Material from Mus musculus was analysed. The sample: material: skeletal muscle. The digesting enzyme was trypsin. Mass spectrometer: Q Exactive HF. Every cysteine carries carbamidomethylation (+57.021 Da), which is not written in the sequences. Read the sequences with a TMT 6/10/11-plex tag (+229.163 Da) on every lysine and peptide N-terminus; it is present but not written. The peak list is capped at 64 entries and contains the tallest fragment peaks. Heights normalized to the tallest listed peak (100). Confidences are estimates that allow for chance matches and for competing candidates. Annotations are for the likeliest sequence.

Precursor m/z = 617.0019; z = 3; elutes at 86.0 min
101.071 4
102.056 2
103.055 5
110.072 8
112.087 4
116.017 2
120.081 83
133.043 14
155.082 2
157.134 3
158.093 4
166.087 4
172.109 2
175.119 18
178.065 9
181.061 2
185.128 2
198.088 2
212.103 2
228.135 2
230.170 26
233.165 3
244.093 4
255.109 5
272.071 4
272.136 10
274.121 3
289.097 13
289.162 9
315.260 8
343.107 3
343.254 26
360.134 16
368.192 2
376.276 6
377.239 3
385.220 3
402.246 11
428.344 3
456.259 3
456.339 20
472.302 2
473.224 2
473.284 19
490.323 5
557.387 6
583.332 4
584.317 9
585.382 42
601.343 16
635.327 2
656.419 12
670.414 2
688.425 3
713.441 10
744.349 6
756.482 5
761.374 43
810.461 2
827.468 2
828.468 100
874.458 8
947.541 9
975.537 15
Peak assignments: imm. Q 101.071, imm. E 102.056, imm. R-NH3 112.087, imm. F 120.081, imm. C(cam) 133.043, internal AL-CO 157.134, y(1)-NH3 158.093, y(1) 175.119, internal AL 185.128, internal LN 228.135, whole tag 230.170, internal AGD 244.093, y(2)-NH3 272.136, internal IC 274.121, internal CQ 289.097, y(2) 289.162, a(1) 315.260, b(1) 343.254, internal CQA 360.134, y(3)-NH3 385.220, y(3) 402.246, a(2) 428.344, y(4)-NH3 456.259, b(2) 456.339, y(4) 473.284, a(3) 557.387, y(5)-NH3 584.317, b(3) 585.382, y(5) 601.343, b(4) 656.419, b(5) 713.441, y(6)-NH3 744.349, y(6) 761.374, b(6)-H2O 810.461, b(6) 828.468, y(7) 874.458, a(7) 947.541, b(7) 975.537
Best match: LLEAGDFICQALNR (confident)
Modifications: only the fixed ones; Error: +3.9 ppm; Bond coverage: 13 of 13; Taxon: Mus musculus; Precursor neutral mass: 1847.984 Da